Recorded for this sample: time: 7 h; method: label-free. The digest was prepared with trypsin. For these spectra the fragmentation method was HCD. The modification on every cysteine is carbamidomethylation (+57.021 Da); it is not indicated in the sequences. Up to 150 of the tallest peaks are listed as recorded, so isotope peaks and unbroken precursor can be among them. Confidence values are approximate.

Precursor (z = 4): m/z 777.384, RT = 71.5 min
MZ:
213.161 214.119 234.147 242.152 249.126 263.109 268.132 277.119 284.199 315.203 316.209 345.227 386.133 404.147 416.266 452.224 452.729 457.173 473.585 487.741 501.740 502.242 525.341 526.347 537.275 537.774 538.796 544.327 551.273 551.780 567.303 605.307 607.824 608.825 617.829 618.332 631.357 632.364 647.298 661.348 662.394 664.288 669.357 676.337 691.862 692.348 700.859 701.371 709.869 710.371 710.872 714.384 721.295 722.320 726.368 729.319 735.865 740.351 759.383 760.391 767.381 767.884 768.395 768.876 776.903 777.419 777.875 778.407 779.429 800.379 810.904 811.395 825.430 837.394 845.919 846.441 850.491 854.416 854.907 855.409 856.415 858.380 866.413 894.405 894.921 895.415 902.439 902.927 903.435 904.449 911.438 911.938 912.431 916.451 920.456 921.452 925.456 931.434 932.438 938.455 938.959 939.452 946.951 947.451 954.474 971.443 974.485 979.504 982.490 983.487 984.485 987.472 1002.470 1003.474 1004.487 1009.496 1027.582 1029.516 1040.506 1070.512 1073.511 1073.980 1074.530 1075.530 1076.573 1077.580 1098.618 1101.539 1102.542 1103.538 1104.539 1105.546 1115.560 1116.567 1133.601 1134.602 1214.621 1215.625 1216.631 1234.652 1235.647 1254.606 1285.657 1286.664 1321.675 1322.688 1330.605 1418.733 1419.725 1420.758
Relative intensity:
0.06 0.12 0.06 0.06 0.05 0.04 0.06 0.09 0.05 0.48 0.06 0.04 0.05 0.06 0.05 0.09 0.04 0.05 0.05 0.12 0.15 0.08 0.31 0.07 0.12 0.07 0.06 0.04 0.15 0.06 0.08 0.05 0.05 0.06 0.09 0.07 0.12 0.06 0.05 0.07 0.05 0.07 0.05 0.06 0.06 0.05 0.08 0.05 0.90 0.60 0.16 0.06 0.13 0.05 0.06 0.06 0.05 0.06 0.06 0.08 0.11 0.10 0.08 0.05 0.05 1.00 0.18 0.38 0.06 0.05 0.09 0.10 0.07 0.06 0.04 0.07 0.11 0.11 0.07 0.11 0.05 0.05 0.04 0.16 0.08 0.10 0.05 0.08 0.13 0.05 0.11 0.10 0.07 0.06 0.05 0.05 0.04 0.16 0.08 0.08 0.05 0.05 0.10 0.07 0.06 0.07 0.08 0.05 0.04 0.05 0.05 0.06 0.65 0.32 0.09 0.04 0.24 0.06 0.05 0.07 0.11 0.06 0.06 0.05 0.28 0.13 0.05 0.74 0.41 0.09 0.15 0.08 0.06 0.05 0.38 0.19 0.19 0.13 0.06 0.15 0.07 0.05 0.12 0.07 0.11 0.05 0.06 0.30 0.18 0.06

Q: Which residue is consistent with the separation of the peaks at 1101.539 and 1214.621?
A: Peak-to-peak difference 113.082; matches leucine or isoleucine (L/I), residue mass 113.084.

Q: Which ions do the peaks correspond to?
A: y3 at 315.20; y5 at 525.34; y6 at 662.39; y8 at 850.49; y10 at 1076.57; y10(2+) at 538.80; y11 at 1133.60; y11(2+) at 567.30; y12 at 1234.65; y12(2+) at 617.83; y13 at 1321.68; y13(2+) at 661.35; y14 at 1418.73; y14(2+) at 709.87; y14(3+) at 473.59; y15(2+) at 767.38; y16(2+) at 810.90; y17(2+) at 854.42; y18(2+) at 911.44; y19(2+) at 946.95; b2 at 277.12; b6 at 721.30; b8 at 931.43; b9 at 1002.47; b9(2+) at 501.74; b10 at 1101.54; b10(2+) at 551.27; b11 at 1214.62; b11(2+) at 607.82; b12 at 1285.66; b19(2+) at 987.47; y12-18(2+) at 608.83; y14-18(2+) at 700.86; y17-17(2+) at 845.92; y18-18(2+) at 902.44; y18-17(2+) at 902.93; y19-17(2+) at 938.46; a2 at 249.13; a8 at 903.44; internal VL at 213.16; internal IAV at 284.20; y3 M+1 at 316.21; b9(2+) M+1 at 502.24; y5 M+1 at 526.35; b10(2+) M+1 at 551.78; y12(2+) M+1 at 618.33; y14(2+) M+1 at 710.37; y14(2+) M+2 at 710.87; y15(2+) M+1 at 767.88; y18(2+) M+1 at 911.94; y18(2+) M+2 at 912.43; b8 M+1 at 932.44; y19-17(2+) M+1 at 938.96; y19-17(2+) M+2 at 939.45; y19(2+) M+1 at 947.45; b9 M+1 at 1003.47; y10 M+1 at 1077.58; b10 M+1 at 1102.54; b10 M+2 at 1103.54; y11 M+1 at 1134.60; b11 M+1 at 1215.63; b11 M+2 at 1216.63; y12 M+1 at 1235.65; b12 M+1 at 1286.66; y13 M+1 at 1322.69; y14 M+1 at 1419.73

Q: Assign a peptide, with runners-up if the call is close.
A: FEYSHGPIAVLANSSDPSTGPESTHPLPAK, 99%